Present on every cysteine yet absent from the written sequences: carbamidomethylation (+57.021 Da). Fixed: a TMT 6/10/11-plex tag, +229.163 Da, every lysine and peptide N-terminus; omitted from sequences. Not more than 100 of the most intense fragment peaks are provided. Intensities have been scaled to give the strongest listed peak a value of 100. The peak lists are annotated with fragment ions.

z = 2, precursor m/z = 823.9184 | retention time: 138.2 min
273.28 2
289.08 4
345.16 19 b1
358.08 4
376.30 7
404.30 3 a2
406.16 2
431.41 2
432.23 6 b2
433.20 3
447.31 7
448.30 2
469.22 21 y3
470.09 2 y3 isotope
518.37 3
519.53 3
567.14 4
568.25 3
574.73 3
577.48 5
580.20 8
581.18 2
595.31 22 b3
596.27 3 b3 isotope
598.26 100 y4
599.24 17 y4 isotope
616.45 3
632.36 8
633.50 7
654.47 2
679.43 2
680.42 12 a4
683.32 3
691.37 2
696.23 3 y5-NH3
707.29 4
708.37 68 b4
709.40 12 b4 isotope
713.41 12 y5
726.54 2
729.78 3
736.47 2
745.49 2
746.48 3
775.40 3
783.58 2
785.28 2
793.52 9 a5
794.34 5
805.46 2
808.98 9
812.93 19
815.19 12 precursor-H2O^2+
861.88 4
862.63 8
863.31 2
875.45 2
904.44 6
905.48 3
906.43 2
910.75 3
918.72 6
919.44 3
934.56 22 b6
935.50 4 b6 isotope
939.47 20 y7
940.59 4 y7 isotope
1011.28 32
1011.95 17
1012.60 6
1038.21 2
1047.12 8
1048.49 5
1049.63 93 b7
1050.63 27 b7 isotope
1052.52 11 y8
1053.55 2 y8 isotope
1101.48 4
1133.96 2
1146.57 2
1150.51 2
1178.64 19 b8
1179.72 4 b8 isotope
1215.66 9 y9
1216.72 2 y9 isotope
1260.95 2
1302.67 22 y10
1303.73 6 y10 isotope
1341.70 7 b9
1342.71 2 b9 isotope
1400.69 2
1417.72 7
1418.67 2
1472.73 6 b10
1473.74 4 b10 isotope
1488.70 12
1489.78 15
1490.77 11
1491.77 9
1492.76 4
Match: DSYLILDEYMR (secure, 99%)
Precursor error: -0.1 ppm
Explained intensity: 63%
Bonds covered: 9 of 10
Source protein: S-adenosylmethionine-dependent nucleotide dehydratase RSAD2 (RSAD2, Q8WXG1)
Location: 299-309
Species: Homo sapiens

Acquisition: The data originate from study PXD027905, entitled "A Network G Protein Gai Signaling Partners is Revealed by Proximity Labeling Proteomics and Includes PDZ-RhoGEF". The sample was prepared from Homo sapiens. Peptides were generated by digestion with trypsin. Instrument: Orbitrap Fusion (fragmentation by CID). MS2 resolution: low (0.5 m/z tolerance).